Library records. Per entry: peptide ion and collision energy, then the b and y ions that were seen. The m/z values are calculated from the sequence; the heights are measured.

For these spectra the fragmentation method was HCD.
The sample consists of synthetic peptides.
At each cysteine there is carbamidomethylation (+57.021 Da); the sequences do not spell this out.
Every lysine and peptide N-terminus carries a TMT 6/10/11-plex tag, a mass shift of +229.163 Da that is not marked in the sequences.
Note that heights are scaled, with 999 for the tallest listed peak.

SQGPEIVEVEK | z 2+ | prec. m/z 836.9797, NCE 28
m/z=317.202 ab=559 label=b1
m/z=376.276 ab=999 label=y1
m/z=445.261 ab=869 label=b2
m/z=502.282 ab=579 label=b3
m/z=505.318 ab=539 label=y2
m/z=604.387 ab=659 label=y3
m/z=678.882 ab=60 label=y10^2+
m/z=728.378 ab=500 label=b5
m/z=733.429 ab=490 label=y4
m/z=832.498 ab=599 label=y5
m/z=841.462 ab=579 label=b6
m/z=940.530 ab=380 label=b7
m/z=945.582 ab=240 label=y6
m/z=1069.573 ab=400 label=b8
m/z=1168.641 ab=190 label=b9
m/z=1171.677 ab=280 label=y8
m/z=1228.699 ab=310 label=y9
m/z=1297.684 ab=210 label=b10
m/z=1356.757 ab=70 label=y10

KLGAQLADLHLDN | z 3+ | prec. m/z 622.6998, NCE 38
m/z=133.061 ab=20 label=y1
m/z=248.088 ab=20 label=y2
m/z=294.218 ab=20 label=b1^2+
m/z=350.760 ab=10 label=b2^2+
m/z=379.270 ab=20 label=b3^2+
m/z=414.789 ab=30 label=b4^2+
m/z=478.818 ab=150 label=b5^2+
m/z=498.231 ab=20 label=y4
m/z=535.360 ab=90 label=b6^2+
m/z=570.879 ab=60 label=b7^2+
m/z=587.428 ab=10 label=b1
m/z=611.315 ab=10 label=y5
m/z=628.392 ab=999 label=b8^2+
m/z=684.934 ab=180 label=b9^2+
m/z=1255.777 ab=20 label=b8

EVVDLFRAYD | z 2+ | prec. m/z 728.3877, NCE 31
m/z=297.108 ab=59 label=y2
m/z=359.213 ab=235 label=b1
m/z=458.281 ab=176 label=b2
m/z=544.819 ab=353 label=b7^2+
m/z=557.350 ab=118 label=b3
m/z=580.337 ab=118 label=b8^2+
m/z=661.869 ab=411 label=b9^2+
m/z=672.377 ab=999 label=b4
m/z=784.399 ab=940 label=y6
m/z=899.426 ab=118 label=y7
m/z=932.529 ab=118 label=b6
m/z=998.494 ab=176 label=y8
m/z=1097.563 ab=235 label=y9

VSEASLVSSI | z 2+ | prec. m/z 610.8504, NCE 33
m/z=132.102 ab=120 label=y1
m/z=219.134 ab=350 label=y2
m/z=306.166 ab=130 label=y3
m/z=545.313 ab=40 label=b3
m/z=616.350 ab=120 label=b4
m/z=703.382 ab=699 label=b5
m/z=816.466 ab=999 label=b6
m/z=915.535 ab=460 label=b7
m/z=1002.567 ab=150 label=b8

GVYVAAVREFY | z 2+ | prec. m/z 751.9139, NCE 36
m/z=182.081 ab=110 label=y1
m/z=287.192 ab=400 label=b1
m/z=329.150 ab=120 label=y2
m/z=386.260 ab=440 label=b2
m/z=523.321 ab=370 label=b8^2+
m/z=549.323 ab=539 label=b3
m/z=587.843 ab=240 label=b9^2+
m/z=614.293 ab=120 label=y4
m/z=648.392 ab=669 label=b4
m/z=661.377 ab=130 label=b10^2+
m/z=713.362 ab=60 label=y5
m/z=719.429 ab=909 label=b5
m/z=784.399 ab=130 label=y6
m/z=790.466 ab=999 label=b6
m/z=855.436 ab=320 label=y7
m/z=889.534 ab=290 label=b7
m/z=954.504 ab=340 label=y8
m/z=1117.568 ab=480 label=y9
m/z=1216.636 ab=170 label=y10